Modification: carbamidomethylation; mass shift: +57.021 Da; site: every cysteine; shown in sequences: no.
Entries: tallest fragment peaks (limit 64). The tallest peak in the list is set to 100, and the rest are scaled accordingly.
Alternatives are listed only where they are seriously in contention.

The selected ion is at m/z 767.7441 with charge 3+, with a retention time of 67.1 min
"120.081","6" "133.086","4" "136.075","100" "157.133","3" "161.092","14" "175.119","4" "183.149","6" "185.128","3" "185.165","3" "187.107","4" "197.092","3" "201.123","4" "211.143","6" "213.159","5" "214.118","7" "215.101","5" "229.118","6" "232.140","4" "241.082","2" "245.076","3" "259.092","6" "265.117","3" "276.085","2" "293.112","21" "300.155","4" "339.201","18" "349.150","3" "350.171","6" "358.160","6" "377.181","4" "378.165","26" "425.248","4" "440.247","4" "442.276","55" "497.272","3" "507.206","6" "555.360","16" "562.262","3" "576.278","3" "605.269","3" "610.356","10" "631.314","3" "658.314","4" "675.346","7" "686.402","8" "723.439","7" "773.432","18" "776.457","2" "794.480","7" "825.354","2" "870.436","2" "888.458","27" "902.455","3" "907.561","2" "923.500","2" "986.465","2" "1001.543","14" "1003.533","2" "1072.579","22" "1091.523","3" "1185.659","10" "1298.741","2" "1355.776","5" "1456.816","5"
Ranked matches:
1. (+27.99)-SVYEPLQTGLIAIDSMIPIGR: 70%
2. S(+27.99)VYEPLQTGLIAIDSMIPIGR: 15%
The peaks do not settle the modification site.
Species: Arabidopsis thaliana
Precursor neutral mass: 2300.210 Da
Peak assignments (first sequence):
175.119,y1
232.140,y2
442.276,y4
555.360,y5
686.402,y6
773.432,y7
888.458,y8
1001.543,y9
1072.579,y10
1185.659,y11
1298.741,y12
1355.776,y13
1456.816,y14
215.101,b2
378.165,b3
507.206,b4
425.248,y4-NH3
197.092,b2-H2O
187.107,a2
350.171,a3
157.133,IA-CO internal
183.149,PL-CO internal
185.128,IA internal
201.123,ID-CO internal
211.143,PL internal
229.118,ID internal
265.117,YE-CO internal
293.112,YE internal
300.155,AID internal
339.201,PLQ internal
440.247,PLQT internal
497.272,PLQTG internal
610.356,PLQTGL internal
136.075,imm. Y

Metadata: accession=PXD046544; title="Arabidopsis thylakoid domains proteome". Sample origin: Arabidopsis thaliana. Sample conditions: strain: Col-0; genotype: wild type; material: thylakoid stroma lamellae fraction. The protease here was trypsin. Mass spectrometer Q Exactive, fragmentation HCD.